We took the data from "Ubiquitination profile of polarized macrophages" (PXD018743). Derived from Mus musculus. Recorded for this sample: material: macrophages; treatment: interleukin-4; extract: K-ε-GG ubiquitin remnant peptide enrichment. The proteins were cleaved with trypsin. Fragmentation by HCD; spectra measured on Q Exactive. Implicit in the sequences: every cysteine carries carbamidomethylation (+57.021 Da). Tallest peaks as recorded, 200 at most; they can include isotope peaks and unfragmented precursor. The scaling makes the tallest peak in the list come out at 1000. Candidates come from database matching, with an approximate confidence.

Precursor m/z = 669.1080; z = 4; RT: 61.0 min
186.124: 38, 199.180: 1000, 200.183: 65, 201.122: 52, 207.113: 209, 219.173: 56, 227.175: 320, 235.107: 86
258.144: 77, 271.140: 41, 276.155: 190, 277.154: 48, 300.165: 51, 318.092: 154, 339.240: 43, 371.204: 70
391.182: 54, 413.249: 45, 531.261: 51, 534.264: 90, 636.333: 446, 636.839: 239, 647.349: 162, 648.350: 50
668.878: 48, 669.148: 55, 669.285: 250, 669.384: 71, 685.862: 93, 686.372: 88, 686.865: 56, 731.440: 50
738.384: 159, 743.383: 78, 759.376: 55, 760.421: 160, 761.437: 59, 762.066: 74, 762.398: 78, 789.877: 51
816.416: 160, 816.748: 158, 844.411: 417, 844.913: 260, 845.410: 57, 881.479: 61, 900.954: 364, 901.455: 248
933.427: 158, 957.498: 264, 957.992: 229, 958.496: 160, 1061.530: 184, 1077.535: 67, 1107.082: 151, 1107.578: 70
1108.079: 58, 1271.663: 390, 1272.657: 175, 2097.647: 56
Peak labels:
199.18: a2
200.18: a2 M+1
201.12: internal LS
207.11: internal YA-28
227.18: b2
235.11: internal YA
258.14: y2-18
276.16: y2
277.15: internal IY
300.17: internal GK[+114.0429]
318.09: internal SDD
339.24: internal PIK
371.20: internal AGK[+114.0429]
391.18: y3
413.25: internal GK[+114.0429]I
531.26: y8^2+
534.26: y13^3+
636.33: y10^2+
636.84: y10^2+ M+1
685.86: y11^2+
738.38: y18^3+
743.38: y12^2+
762.07: y19^3+
762.40: y19^3+ M+1
816.42: y20^3+
816.75: y20^3+ M+1
844.41: y14^2+
844.91: y14^2+ M+1
845.41: y14^2+ M+2
900.95: y15^2+
901.46: y15^2+ M+1
933.43: y7
957.50: y16^2+
957.99: y16^2+ M+1
958.50: y16^2+ M+2
1061.53: y8
1107.08: y18^2+
1107.58: y18^2+ M+1
1108.08: y18^2+ M+2
1271.66: y10
1272.66: y10 M+1
Proposed peptide: LIYAGK[+114.0429]ILSDDVPIKEYHIDEK (prob. 99%)
Formula: C122H193N29O38
Theoretical neutral mass: 2672.4061 Da
Precursor mass error: -1.2 ppm
Explained intensity: 83%
Bonds covered: 14 of 21
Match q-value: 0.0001
From protein: UV excision repair protein RAD23 homolog A (Rad23a, P54726)
Species: Mus musculus
Observed mass: 2672.403 Da